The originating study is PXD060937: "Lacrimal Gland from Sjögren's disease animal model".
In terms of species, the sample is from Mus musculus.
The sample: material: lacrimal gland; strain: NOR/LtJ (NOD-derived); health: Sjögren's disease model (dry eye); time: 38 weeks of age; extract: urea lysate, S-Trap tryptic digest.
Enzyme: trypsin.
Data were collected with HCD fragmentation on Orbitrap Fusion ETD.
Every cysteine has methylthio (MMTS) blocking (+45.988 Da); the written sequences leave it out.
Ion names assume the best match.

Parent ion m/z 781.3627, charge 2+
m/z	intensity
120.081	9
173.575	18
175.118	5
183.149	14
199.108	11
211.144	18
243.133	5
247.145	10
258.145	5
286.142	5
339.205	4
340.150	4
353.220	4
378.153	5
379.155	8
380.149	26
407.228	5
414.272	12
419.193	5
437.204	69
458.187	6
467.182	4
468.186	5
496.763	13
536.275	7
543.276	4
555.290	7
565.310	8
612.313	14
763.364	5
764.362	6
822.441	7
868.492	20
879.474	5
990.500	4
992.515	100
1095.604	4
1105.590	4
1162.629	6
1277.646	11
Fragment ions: 868.492 (y8) | 1095.604 (y11)
Hits:
* MADCGGLPQISQPAK (0.60)
Precursor neutral mass: 1560.711 Da